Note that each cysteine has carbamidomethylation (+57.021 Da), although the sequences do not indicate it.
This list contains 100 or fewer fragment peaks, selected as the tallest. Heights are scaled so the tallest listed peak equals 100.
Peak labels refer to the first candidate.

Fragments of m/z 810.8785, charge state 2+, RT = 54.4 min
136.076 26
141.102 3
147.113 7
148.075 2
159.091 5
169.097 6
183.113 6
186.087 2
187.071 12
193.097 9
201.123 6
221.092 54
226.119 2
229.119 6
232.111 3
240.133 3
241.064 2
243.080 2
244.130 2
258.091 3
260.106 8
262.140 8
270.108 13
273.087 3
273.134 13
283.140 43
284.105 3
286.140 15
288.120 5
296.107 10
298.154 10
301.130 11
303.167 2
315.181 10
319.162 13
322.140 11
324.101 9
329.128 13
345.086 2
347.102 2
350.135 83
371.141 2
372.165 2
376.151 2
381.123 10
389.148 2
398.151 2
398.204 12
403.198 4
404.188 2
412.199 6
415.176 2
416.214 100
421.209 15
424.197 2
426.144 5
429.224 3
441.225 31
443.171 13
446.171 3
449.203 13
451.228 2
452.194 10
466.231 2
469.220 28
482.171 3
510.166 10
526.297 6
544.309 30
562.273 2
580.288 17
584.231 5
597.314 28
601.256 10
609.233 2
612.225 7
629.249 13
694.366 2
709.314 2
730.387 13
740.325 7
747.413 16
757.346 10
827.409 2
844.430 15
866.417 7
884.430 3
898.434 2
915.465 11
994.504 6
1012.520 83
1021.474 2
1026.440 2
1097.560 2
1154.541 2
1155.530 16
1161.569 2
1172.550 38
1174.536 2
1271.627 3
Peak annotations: {"136.076": "Imm-Y", "141.102": "int(PA-CO)", "147.113": "y1", "159.091": "Imm-W", "169.097": "int(PA)", "186.087": "int(AN)", "187.071": "int(GE)", "193.097": "a2", "201.123": "int(EV-CO)", "221.092": "b2", "229.119": "int(EV)", "232.111": "int(VC-CO)", "244.130": "y2-H2O", "258.091": "int(CP)", "260.106": "int(VC)", "262.140": "y2", "270.108": "int(PGD)", "273.134": "int(NW-CO)", "283.140": "int(PAN)", "286.140": "int(GEV)", "301.130": "int(NW)", "315.181": "int(WK)", "319.162": "y3", "322.140": "a3", "329.128": "int(CPA)", "350.135": "b3", "371.141": "int(EVC-H2O)", "372.165": "int(ANW)", "389.148": "int(EVC)", "398.204": "y4-H2O", "416.214": "y4", "421.209": "a4", "429.224": "int(NWK)", "443.171": "int(CPAN)", "446.171": "int(GEVC)", "449.203": "b4", "469.220": "int(PANW)", "526.297": "y5-H2O", "544.309": "y5", "597.314": "int(PANWK)", "609.233": "b5", "694.366": "int(PANWKP)", "730.387": "y6", "827.409": "y7-NH3", "844.430": "y7", "898.434": "y8-NH3", "915.465": "y8", "994.504": "y9-H2O", "1012.520": "y9", "1154.541": "y10-H2O", "1155.530": "y10-NH3", "1172.550": "y10", "1271.627": "y11"}
Candidates, best first:
1. YGEVCPANWKPGDK: confident, 99%
Elemental formula: C72H105N19O22S
Calculated monoisotopic mass: 1619.7402 Da
Bonds covered: 12 of 13
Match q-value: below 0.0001

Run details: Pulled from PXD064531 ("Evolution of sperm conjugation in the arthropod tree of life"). Recorded for this sample: organism: Cuerna striata; material: spermatostyles (pooled from several males); extract: SDS-PAGE gel slice, in-gel tryptic digest; fraction: gel slice 4. Enzyme used for proteolysis: trypsin. The measurements were made on Orbitrap Fusion Lumos.